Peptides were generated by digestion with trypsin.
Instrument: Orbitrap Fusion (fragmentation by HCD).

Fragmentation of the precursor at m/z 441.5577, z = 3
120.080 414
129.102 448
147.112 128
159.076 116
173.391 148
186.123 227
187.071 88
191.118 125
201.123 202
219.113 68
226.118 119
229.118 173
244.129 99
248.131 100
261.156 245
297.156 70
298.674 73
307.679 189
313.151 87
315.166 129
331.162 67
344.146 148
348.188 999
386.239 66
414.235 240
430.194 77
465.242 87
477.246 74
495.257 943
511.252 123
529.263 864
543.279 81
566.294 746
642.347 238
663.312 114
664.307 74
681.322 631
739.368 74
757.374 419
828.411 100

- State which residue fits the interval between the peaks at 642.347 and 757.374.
  Subtraction gives 115.027, which matches the residue mass of aspartate (D) (115.027).

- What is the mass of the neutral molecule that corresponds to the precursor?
  1321.651 Da, which is the difference m/z − 1.00728 multiplied by 3.

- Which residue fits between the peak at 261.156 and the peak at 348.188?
  Here the gap is 87.032, a match for serine (S) with its residue mass of 87.032.

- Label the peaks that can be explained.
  {"immonium F": 120.080, "y1-H2O": 129.102, "y1": 147.112, "int(DA-CO)": 159.076, "b2": 186.123, "int(DA)": 187.071, "int(AF-CO)": 191.118, "int(Q[Deamidated]V-CO)": 201.123, "int(AF)": 219.113, "int(Q[Deamidated]V)": 229.118, "y2-NH3": 244.129, "y4^2": 248.131, "y2": 261.156, "b3-H2O": 297.156, "b3": 315.166, "y3-NH3": 331.162, "int(Q[Deamidated]VD)": 344.146, "y3": 348.188, "a4": 386.239, "b4": 414.235, "y4-H2O": 477.246, "y4": 495.257, "b5-H2O": 511.252, "b5": 529.263, "y5": 566.294, "b6": 642.347, "y6-H2O": 663.312, "y6": 681.322, "b7-H2O": 739.368, "b7": 757.374, "b8": 828.411}

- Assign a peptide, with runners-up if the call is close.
  1. GKQ[Deamidated]VDLDAFSNK: very high

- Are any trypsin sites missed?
  Yes; the enzyme missed 1, after K2.

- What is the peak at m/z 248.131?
  Ion y4^2 is the peak at m/z 248.131: the last 4 residues (FSNK), charge 2+.